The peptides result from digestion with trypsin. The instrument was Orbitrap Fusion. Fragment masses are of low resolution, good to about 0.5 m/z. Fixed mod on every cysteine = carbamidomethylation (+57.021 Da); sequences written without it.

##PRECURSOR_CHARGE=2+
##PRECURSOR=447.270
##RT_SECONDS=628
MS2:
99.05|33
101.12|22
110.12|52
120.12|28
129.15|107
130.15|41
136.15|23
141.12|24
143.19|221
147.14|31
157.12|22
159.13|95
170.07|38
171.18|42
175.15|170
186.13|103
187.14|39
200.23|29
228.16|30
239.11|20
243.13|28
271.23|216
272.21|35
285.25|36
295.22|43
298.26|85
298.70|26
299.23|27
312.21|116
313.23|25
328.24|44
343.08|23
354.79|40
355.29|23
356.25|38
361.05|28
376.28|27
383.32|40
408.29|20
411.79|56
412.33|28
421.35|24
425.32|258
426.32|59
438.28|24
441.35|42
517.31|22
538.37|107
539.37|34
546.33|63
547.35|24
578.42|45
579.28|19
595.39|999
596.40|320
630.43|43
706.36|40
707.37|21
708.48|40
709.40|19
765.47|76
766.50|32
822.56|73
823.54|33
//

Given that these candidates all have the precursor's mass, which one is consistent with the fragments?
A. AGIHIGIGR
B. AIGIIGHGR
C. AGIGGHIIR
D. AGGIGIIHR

D

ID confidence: 0.99
Peak assignments: 175.15 [y1 +R], 312.21 [y2 +H], 425.32 [y3 +I], 538.37 [y4 +I], 595.39 [y5 +G], 298.26 [y5^2], 708.48 [y6 +I], 765.47 [y7 +G], 822.56 [y8 +G], 129.15 [b2 +AG], 186.13 [b3 +G], 299.23 [b4 +I], 356.25 [b5 +G], 157.12 [y1-18], 295.22 [y2-17], 408.29 [y3-17], 578.42 [y5-17], 101.12 [a2], 271.23 [a4], 328.24 [a5], 441.35 [a6], 110.12 [immonium H], 426.32 [y3 13C], 539.37 [y4 13C], 579.28 [y5-17 13C], 596.40 [y5 13C], 709.40 [y6 13C], 766.50 [y7 13C], 823.54 [y8 13C]